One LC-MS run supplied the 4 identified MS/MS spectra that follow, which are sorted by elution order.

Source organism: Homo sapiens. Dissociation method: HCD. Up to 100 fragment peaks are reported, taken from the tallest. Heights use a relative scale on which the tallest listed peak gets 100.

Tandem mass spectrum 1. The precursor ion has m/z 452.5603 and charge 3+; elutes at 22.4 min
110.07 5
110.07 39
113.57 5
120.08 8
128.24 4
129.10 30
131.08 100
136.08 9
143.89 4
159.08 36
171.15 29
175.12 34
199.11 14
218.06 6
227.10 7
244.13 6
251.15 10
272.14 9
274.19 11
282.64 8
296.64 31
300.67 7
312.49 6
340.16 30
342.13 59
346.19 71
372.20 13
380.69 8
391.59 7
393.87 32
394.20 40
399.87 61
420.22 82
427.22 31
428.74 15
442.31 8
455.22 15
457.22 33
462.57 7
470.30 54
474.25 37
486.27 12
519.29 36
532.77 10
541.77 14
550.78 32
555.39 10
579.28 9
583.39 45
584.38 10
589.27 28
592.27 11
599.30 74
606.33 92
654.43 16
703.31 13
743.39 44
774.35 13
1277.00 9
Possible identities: {"SAPEDLHSVGTSR": "99%"}
Calculated monoisotopic mass: 1354.6477 Da
Explained intensity: 53%
Bond coverage: 8 of 12
Annotated peaks:
y1: 175.12
y4: 420.22
y5: 519.29
y6: 606.33
y7: 743.39
y7^2: 372.20
y8^2: 428.74
y10^2: 550.78
y11^2: 599.30
y11^3: 399.87
b2: 159.08
y10-18^2: 541.77
a2: 131.08
internal-PE-28: 199.11
internal-PE: 227.10
internal-SVG: 244.13
internal-LH: 251.15
internal-PED: 342.13
internal-PEDL: 455.22
internal-PEDLH: 592.27
H immonium: 110.07

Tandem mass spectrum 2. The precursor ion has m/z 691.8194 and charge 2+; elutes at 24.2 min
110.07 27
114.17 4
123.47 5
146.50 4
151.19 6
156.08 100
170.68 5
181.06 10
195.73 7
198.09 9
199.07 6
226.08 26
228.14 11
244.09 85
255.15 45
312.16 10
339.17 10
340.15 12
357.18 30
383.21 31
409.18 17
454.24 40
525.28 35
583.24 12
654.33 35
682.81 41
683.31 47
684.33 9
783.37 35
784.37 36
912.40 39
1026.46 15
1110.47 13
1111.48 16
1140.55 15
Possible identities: {"QDLNEEEAAQVH": "99%"}
Calculated monoisotopic mass: 1381.6110 Da
Explained intensity: 83%
Bond coverage: 10 of 11
Annotated peaks:
y1: 156.08
y2: 255.15
y3: 383.21
y4: 454.24
y5: 525.28
y6: 654.33
y7: 783.37
y8: 912.40
y9: 1026.46
b2: 244.09
b3: 357.18
b2-18: 226.08
b3-18: 339.17
b3-17: 340.15
b5-17: 583.24
b10-18: 1110.47
precursor-18^2: 682.81
precursor-17^2: 683.31
internal-LN: 228.14
H immonium: 110.07
b10-18 13C: 1111.48

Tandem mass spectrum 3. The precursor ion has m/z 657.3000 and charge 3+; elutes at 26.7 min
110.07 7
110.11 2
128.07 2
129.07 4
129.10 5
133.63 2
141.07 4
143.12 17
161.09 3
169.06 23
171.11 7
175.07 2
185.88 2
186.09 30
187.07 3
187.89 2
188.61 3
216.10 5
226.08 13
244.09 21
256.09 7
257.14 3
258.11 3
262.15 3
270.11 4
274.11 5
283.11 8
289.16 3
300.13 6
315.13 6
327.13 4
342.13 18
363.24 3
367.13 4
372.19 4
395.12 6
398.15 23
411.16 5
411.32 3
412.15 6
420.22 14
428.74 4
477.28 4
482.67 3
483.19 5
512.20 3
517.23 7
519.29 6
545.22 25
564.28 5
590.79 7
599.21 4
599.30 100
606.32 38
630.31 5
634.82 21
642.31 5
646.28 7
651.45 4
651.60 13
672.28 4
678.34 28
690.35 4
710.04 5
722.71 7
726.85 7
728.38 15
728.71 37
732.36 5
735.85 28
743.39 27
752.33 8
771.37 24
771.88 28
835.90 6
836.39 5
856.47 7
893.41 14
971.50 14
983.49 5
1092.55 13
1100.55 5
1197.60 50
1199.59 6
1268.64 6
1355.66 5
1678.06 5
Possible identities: {"GQNEADSAPEDLHSVGTSR": "90%"}
Calculated monoisotopic mass: 1968.8773 Da
Explained intensity: 62%
Bond coverage: 15 of 18
Annotated peaks:
y2: 262.15
y4: 420.22
y5: 519.29
y6: 606.32
y7: 743.39
y7^2: 372.19
y8: 856.47
y8^2: 428.74
y9: 971.50
y10: 1100.55
y11: 1197.60
y11^2: 599.30
y12: 1268.64
y12^2: 634.82
y13: 1355.66
y13^2: 678.34
y14^2: 735.85
y15^2: 771.37
y16^2: 835.90
b2: 186.09
b3: 300.13
y11-17^2: 590.79
y14-18^2: 726.85
b2-17: 169.06
b3-17: 283.11
b4-18: 411.16
b4-17: 412.15
b5-17: 483.19
internal-AD: 187.07
internal-NE-28: 216.10
internal-NE-18: 226.08
internal-NE: 244.09
internal-ADS-18: 256.09
internal-ADS: 274.11
internal-NEA: 315.13
internal-PED: 342.13
H immonium: 110.07

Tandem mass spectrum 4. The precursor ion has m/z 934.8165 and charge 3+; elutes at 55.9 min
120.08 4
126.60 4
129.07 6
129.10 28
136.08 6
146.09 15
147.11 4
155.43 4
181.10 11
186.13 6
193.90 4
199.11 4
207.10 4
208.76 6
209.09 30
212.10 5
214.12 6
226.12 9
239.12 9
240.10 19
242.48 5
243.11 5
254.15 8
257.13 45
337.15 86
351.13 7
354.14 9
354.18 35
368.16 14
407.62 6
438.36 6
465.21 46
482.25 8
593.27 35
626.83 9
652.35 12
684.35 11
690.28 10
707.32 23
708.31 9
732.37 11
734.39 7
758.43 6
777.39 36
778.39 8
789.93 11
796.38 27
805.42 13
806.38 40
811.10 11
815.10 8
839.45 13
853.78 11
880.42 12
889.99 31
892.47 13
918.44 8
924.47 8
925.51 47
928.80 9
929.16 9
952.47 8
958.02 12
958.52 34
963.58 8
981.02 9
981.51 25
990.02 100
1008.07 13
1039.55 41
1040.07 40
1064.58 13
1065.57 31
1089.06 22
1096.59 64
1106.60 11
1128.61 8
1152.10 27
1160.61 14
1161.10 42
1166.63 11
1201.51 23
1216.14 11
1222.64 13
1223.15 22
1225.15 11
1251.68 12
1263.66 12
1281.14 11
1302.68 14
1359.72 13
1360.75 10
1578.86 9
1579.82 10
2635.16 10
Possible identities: {"EPQQQNVEATVLVDSVLRPSM(+15.99)GNFK": "90%"}
Calculated monoisotopic mass: 2801.4018 Da
Explained intensity: 61%
Bond coverage: 13 of 24
Annotated peaks:
y1: 147.11
y7: 796.38
y8: 952.47
y9: 1065.57
y11: 1251.68
y14: 1578.86
y14^2: 789.93
y15^2: 839.45
y16^2: 889.99
y17^2: 925.51
y18^2: 990.02
y19^2: 1039.55
y20^2: 1096.59
y21^2: 1160.61
y1-18: 129.10
y7-64: 732.37
y18-18^2: 981.02
y18-17^2: 981.51
y20-64^2: 1064.58
y21-64^2: 1128.61
y21-17^2: 1152.10
y22-17^2: 1216.14
b2-18: 209.09
b3-18: 337.15
b4-18: 465.21
b5-18: 593.27
b6-18: 707.32
b6-17: 708.31
b7-18: 806.38
b21-17^2: 1161.10
a2: 199.11
precursor-18^3: 928.80
precursor-17^3: 929.16
internal-NV-28: 186.13
internal-NV: 214.12
internal-PQ: 226.12
internal-QN: 243.11
internal-QQ: 257.13
internal-PQQ: 354.18
F immonium: 120.08